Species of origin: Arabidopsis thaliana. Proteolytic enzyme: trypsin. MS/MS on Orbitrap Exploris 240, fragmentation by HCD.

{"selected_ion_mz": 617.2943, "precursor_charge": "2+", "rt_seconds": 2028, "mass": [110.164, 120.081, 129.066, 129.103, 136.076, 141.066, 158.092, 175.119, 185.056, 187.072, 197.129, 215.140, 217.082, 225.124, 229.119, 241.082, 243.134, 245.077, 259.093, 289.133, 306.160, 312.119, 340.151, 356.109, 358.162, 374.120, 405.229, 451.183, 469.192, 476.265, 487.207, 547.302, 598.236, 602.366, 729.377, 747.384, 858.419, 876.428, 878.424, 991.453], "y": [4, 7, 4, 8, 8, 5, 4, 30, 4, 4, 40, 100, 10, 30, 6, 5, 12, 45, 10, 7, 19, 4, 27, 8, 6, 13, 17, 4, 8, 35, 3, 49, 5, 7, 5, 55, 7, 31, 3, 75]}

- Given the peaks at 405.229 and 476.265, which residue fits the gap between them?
  They sit 71.036 apart, and that matches alanine (A) (residue mass 71.037).

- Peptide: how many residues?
  The peptide has 11 residues.

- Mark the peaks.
  175.12 y1; 306.16 y2; 405.23 y3; 476.27 y4; 547.30 y5; 747.38 y7; 876.43 y8; 991.45 y9; 243.13 b2; 358.16 b3; 487.21 b4; 158.09 y1-NH3; 289.13 y2-NH3; 858.42 y8-H2O; 225.12 b2-H2O; 340.15 b3-H2O; 469.19 b4-H2O; 598.24 b5-H2O; 215.14 a2; 217.08 int. DE-CO; 229.12 int. LD; 241.08 int. EQ(+0.98)-H2O; 245.08 int. DE; 259.09 int. EQ(+0.98); 356.11 int. DEQ(+0.98)-H2O; 374.12 int. DEQ(+0.98)

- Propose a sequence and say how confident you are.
  ELDEQ(+0.98)AAAVMR 99%

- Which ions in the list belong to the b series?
  b2, b3 and b4.